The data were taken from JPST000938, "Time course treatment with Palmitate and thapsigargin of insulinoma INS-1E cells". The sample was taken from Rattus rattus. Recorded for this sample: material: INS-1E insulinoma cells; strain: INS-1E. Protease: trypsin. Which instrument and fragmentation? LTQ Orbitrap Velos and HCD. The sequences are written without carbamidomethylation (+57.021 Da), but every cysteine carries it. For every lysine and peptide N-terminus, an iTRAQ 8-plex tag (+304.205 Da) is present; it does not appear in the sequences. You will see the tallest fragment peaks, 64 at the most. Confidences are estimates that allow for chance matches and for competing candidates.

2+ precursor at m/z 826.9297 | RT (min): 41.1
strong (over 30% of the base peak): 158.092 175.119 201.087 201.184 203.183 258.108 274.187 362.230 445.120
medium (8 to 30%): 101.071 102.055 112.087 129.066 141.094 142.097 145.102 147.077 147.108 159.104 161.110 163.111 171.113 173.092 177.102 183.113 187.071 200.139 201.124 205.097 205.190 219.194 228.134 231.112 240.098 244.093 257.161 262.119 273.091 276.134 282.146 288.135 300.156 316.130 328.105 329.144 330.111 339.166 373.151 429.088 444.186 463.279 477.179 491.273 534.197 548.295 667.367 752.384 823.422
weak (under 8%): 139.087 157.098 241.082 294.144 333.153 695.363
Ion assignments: y1 175.119 | y2 274.187 | b1 362.230 | b2 491.273 | b3 548.295 | b4 695.363 | b5 752.384 | b6 823.422 | y1-NH3 158.092 | y2-NH3 257.161 | a2 463.279 | a4 667.367 | GAE-H2O internal 240.098 | GAE internal 258.108 | GFG internal 262.119 | FGA internal 276.134 | VAE-H2O internal 282.146 | VAE internal 300.156 | AEQ internal 329.144 | GFGA internal 333.153 | imm. Q 101.071 | imm. E 102.055 | imm. R-NH3 112.087
Peptide matches: {"GEGFGAEQVAEVR": "99%"}
Modifications: only the fixed ones
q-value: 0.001
Residues whose order the peaks leave open: E7-E11